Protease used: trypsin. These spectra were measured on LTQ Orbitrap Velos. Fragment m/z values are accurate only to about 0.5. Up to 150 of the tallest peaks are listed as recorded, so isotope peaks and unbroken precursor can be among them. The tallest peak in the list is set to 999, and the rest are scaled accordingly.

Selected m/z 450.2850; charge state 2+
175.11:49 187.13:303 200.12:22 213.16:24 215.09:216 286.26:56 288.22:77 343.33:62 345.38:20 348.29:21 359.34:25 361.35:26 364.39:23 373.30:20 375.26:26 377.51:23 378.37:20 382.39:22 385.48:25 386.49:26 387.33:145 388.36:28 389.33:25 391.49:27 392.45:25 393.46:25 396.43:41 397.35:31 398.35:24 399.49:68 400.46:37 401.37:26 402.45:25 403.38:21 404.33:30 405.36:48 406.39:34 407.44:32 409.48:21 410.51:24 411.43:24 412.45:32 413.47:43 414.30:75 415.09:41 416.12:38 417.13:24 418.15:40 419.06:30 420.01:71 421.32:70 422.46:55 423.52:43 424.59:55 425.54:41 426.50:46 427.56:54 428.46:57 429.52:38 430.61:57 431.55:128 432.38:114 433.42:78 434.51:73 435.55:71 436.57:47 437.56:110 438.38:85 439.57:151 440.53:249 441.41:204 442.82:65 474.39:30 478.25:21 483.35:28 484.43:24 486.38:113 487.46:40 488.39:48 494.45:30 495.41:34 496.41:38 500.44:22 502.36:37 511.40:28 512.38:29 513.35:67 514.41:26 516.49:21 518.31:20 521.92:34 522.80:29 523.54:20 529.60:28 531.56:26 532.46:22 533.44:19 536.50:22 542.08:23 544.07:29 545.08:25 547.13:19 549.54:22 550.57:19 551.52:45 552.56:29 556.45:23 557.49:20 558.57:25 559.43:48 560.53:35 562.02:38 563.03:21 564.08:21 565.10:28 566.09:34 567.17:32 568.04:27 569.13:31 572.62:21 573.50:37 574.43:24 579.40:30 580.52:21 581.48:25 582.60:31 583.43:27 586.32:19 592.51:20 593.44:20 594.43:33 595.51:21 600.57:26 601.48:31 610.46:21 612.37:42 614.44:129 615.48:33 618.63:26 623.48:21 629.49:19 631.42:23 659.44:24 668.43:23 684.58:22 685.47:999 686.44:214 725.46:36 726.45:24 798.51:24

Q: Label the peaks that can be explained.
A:
* 175.11 = y1
* 288.22 = y2
* 387.33 = y3
* 486.38 = y4
* 614.44 = y5
* 685.47 = y6
* 798.51 = y7
* 215.09 = b2
* 286.26 = b3
* 414.30 = b4
* 513.35 = b5
* 612.37 = b6
* 725.46 = b7
* 594.43 = b6-18
* 187.13 = a2
* 388.36 = y3 isotope
* 487.46 = y4 isotope
* 514.41 = b5 isotope
* 615.48 = y5 isotope
* 686.44 = y6 isotope

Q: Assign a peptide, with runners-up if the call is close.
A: TIAQVVLR
P(correct): 99%
Alternatives: none

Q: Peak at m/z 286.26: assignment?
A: What appears at m/z 286.26 is b3, namely the first 3 residues (TIA), charge 1+.

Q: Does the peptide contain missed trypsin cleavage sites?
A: No missed sites.

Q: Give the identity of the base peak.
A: For m/z 685.47, the assignment is y6: the last 6 residues (AQVVLR), charge 1+.